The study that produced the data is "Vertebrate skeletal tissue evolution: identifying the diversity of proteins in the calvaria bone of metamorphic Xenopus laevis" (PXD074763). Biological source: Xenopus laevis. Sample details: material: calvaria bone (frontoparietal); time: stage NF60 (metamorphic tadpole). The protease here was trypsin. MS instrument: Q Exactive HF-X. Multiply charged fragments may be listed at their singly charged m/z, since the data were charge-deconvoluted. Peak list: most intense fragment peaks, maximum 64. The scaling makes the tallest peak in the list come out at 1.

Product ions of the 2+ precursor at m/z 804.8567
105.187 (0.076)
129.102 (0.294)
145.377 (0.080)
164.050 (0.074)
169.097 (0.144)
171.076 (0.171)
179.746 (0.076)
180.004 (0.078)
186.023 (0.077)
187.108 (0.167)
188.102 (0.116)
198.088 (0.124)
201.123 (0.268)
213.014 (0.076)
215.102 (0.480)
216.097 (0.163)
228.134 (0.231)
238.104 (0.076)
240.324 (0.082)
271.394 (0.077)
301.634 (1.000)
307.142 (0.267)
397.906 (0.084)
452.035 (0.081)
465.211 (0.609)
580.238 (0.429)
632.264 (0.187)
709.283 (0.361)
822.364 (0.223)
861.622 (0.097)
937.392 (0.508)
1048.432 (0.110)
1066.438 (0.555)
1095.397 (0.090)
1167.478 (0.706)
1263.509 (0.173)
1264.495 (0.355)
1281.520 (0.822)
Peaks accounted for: y2 +C[+57.0215]K 307.142, y4 +GT 465.211, y5 +D 580.238, y6 +E 709.283, y7 +L 822.364, y8 +D 937.392, y9 +E 1066.438, y10 +T 1167.478, y11 +N 1281.520, b2 +VD 215.102, y1-H2O 129.102, y9-H2O 1048.432, y11-H2O 1263.509, y11-NH3 1264.495, y11-H2O²⁺ 632.264, a2 187.108, internal-NT-CO 188.102, internal-NT-H2O 198.088, internal-NT 216.097, internal-IN 228.134
Best hit: VDINTEDLEDGTC[+57.0215]K (high)
Modified residues: carbamidomethylation on C13 | Molecular formula: C64H105N17O29S | Explained intensity: 72% | Bonds covered: 10 of 13